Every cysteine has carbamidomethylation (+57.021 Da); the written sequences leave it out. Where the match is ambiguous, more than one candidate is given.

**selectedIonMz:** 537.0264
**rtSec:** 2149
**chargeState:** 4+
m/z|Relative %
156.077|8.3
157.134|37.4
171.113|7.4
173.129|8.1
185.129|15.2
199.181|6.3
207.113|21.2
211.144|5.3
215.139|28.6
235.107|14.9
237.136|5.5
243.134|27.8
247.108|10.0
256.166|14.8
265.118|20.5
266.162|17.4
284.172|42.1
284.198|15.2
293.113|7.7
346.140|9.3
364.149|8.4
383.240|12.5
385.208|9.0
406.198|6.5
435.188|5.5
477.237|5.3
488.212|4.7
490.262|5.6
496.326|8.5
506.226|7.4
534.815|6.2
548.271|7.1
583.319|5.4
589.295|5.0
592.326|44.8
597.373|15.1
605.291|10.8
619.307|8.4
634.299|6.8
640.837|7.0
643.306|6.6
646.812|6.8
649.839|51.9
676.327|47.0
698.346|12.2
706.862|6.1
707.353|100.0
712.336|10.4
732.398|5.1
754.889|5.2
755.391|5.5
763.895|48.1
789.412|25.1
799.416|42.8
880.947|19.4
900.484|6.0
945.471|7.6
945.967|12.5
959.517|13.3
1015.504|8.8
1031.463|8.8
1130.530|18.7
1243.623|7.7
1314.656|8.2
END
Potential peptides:
* AAIEYAIDN[Deamidated]DRESVTLVHK	99%
Elemental formula: C93H149N25O33; Precursor error: +0.7 ppm; Intensity explained: 72%; Cleavages seen: 12 of 18; Organism: Photorhabdus laumondii; Residues whose order the peaks leave open: A1-I3, R11-V14, H18-K19
Assigned peaks: 284.172 [y2], 383.240 [y3], 496.326 [y4], 597.373 [y5], 534.815 [y9²⁺], 592.326 [y10²⁺], 649.839 [y11²⁺], 707.353 [y12²⁺], 763.895 [y13²⁺], 799.416 [y14²⁺], 880.947 [y15²⁺], 945.471 [y16²⁺], 256.166 [b3], 385.208 [b4], 548.271 [b5], 619.307 [b6], 732.398 [b7], 266.162 [y2-H2O], 583.319 [y10-H2O²⁺], 640.837 [y11-H2O²⁺], 698.346 [y12-H2O²⁺], 754.889 [y13-H2O²⁺], 755.391 [y13-NH3²⁺], 157.134 [AI-CO internal], 185.129 [AI internal], 207.113 [YA-CO internal], 215.139 [TL internal], 235.107 [YA internal], 237.136 [VH internal], 243.134 [IE internal], 265.118 [EY-CO internal], 293.113 [EY internal], 346.140 [EYA-H2O internal], 364.149 [EYA internal], 406.198 [IEY internal], 477.237 [AIEY internal], 488.212 [DRES internal], 945.967 [y16²⁺ isotope]

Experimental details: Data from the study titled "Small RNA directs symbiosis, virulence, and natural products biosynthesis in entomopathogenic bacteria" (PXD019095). This sample is of Photorhabdus laumondii origin. enzyme=trypsin. Instrument for these spectra: Q Exactive.